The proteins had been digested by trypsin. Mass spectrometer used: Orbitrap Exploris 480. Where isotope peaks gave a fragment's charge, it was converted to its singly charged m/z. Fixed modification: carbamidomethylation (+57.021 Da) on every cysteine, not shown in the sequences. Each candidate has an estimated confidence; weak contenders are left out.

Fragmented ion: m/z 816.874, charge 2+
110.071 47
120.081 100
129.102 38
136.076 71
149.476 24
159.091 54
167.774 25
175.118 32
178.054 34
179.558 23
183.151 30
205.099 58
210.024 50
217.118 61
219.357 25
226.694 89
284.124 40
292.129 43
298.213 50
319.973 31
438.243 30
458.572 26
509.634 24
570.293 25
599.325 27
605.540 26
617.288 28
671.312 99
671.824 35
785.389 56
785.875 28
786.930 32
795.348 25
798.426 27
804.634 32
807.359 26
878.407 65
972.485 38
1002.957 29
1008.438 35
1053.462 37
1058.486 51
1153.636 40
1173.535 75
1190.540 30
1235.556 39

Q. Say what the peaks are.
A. 217.12: y2 +PT | 599.33: y5 +RPE | 785.39: y6 +W | 1058.49: y8 +SW | 1173.54: y9 +D | 671.31: y11^2+ +PA | 205.10: b2 +FG | 292.13: b3 +S | 1190.54: b10 | 284.12: internal-PAD | 120.08: imm(F) | 159.09: imm(W)

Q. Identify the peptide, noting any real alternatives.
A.
* FGSPADSWWRPEPT | 99%